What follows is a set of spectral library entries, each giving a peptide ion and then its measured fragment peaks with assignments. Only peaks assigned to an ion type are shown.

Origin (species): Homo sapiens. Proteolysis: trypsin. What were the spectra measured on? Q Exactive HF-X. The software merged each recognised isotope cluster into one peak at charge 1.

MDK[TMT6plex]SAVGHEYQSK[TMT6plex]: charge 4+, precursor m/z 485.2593
<peaks>
104.053/38 immonium M
110.072/59 immonium H
136.076/9 immonium Y
167.093/12 internal-GH-CO
195.088/22 internal-GH
219.080/10 a2+
230.171/100 tag ion
247.075/10 b2+
267.110/11 internal-HE
294.157/14 b3-NH3++
324.131/14 internal-GHE
376.277/32 y1+
423.200/7 internal-VGHE
445.299/9 y2-H2O+
463.309/44 y2+
473.293/20 internal-DK[TMT6plex]
542.318/10 internal-DK[TMT6plex]S-H2O
560.326/7 internal-DK[TMT6plex]S
574.341/9 y3-NH3+
591.368/21 y3+
604.334/12 b3+
631.362/6 internal-DK[TMT6plex]SA
754.432/35 y4+
883.475/19 y5+
1020.533/7 y6+
1077.554/6 y7+
</peaks>
Estimated probability: 99%

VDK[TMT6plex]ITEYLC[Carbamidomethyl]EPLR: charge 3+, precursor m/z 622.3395
<peaks>
102.055/9 immonium E
133.043/7 immonium C(cam)
136.076/43 immonium Y
175.119/26 y1+
187.108/6 a2+
215.103/8 b2+
230.171/100 tag ion
368.230/20 y3-NH3+
385.257/32 y3+
514.301/7 y4+
572.363/38 b3+
586.378/5 internal-DK[TMT6plex]I
674.331/30 y5+
787.416/16 y6+
950.479/8 y7+
1079.523/16 y8+
1180.572/11 y9+
</peaks>
Estimated probability: 99%

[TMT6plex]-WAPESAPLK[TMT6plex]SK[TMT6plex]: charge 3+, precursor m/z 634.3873
<peaks>
230.171/100 tag ion
376.277/15 y1+
385.173/3 internal-APES
388.256/16 a1+
416.251/37 b1+
459.293/8 a2+
463.309/12 y2+
487.288/34 b2+
713.384/5 b4+
820.568/6 y3+
871.453/5 b6+
1030.705/42 y5+
1101.742/7 y6+
1188.776/13 y7+
1414.868/4 y9+
</peaks>
Estimated probability: 99%

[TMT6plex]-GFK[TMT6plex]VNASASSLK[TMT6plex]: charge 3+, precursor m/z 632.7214
<peaks>
120.081/5 immonium F
230.171/73 tag ion
376.277/26 y1+
489.361/5 y2+
538.339/6 b6++
660.889/6 b9++
663.426/9 y4+
734.465/11 y5+
821.495/6 y6+
1004.631/21 b5+
1162.699/7 b7+
1233.738/13 b8+
1896.160/100 precursor+
</peaks>
Estimated probability: 99%